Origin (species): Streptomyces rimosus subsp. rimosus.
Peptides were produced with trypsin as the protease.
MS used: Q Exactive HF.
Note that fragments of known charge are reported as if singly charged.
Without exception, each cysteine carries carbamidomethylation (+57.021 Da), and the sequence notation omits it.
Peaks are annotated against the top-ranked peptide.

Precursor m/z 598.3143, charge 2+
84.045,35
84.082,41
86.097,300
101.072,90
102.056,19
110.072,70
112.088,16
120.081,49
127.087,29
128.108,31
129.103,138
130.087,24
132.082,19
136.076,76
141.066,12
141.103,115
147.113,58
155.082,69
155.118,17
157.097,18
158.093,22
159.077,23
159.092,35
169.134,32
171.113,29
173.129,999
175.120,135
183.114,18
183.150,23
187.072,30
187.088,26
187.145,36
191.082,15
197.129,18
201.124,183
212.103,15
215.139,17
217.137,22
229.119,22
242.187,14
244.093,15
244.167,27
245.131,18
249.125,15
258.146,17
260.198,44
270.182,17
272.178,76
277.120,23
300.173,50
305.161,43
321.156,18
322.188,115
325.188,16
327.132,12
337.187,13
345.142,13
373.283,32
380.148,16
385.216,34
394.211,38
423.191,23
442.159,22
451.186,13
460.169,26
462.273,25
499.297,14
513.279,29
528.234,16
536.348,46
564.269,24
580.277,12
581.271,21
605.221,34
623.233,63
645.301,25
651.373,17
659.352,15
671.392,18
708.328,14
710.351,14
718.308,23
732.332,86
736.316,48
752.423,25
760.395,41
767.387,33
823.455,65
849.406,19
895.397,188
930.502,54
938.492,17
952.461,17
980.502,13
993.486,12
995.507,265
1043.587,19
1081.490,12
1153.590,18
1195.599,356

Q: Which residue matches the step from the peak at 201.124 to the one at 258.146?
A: The observed gap, 57.022, agrees with the residue mass of glycine (G), 57.021.

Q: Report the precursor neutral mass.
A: Applying (m/z − 1.00728) × 2 yields 1194.614 Da.

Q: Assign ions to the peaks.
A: y(1) +K at 147.113, y(2) +L at 260.198, y(3) +I at 373.283, y(4) +Y at 536.348, y(5) +D at 651.373, y(6) +T at 752.423, y(7) +A at 823.455, y(8) +D at 938.492, y(9) +G at 995.507, b(2) +TV at 201.124, b(3) +G at 258.146, y(1)-H2O at 129.103, y(1)-NH3 at 130.087, y(2)-H2O at 242.187, b(2)-H2O at 183.114, a(2) at 173.129, int VG at 157.097, int DA-CO at 159.077, int DA at 187.072, int GDA at 244.093, int GDAT at 345.142, int TDY at 380.148, int ATDY at 451.186, imm(K-NH3) at 84.082, imm(L/I) at 86.097, imm(Y) at 136.076

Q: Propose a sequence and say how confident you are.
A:
  TVGDATDYILK (99%)